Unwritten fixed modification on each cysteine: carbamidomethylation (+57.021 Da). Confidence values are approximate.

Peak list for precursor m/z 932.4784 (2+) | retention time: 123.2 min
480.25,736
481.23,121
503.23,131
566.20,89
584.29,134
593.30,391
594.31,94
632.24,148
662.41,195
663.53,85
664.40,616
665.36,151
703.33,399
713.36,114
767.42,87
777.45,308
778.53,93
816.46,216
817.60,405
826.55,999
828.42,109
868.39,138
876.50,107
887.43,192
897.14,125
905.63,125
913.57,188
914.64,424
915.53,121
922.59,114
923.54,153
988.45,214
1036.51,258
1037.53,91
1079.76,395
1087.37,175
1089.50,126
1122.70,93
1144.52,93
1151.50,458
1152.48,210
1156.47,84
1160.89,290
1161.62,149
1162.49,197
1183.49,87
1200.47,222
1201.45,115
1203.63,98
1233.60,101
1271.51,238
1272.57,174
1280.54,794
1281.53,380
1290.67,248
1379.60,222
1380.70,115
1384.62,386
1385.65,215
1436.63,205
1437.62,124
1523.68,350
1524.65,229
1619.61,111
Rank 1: LVQSGVEDCVLALGFEK, probability 99%
Mods: only the fixed ones; Chemical formula: C82H134N20O27S; Calculated mass: 1862.9448 Da; Precursor mass error: -1.4 ppm; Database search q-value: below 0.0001; Observed mass: 1862.942 Da; Residues whose order the peaks leave open: L1-V2, G14-K17
Explained peaks: {"y15 2+": 826.55, "y11": 1280.54, "y4": 480.25, "y6": 664.40, "y10": 1151.50, "y5": 593.30, "b13": 1384.62, "y11 iso1": 1281.53, "y14": 1523.68, "y7": 777.45, "y9": 1036.51, "b12": 1271.51, "y14 iso1": 1524.65, "b11": 1200.47, "y12": 1379.60, "b13 iso1": 1385.65, "b9": 988.45, "y10 iso1": 1152.48, "y13": 1436.63, "b10": 1087.37, "b12 iso1": 1272.57, "parent-H2O 2+": 923.54, "y6 iso1": 665.36, "b6": 584.29, "y13 iso1": 1437.62, "y4 iso1": 481.23, "b11 iso1": 1201.45, "y12 iso1": 1380.70, "b7": 713.36, "b8": 828.42, "y8": 876.50, "y5 iso1": 594.31, "y7 iso1": 778.53, "y9 iso1": 1037.53, "b6-H2O": 566.20, "b11-NH3": 1183.49}

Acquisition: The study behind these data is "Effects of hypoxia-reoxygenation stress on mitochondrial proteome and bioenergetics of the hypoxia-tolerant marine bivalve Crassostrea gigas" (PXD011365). Organism: Magallana gigas. Experimental condition: material: gill mitochondria; extract: phosphoprotein-enriched mitochondrial proteins. enzyme=trypsin. Fragmentation | CID. Expect fragment mass errors of up to 0.5 m/z.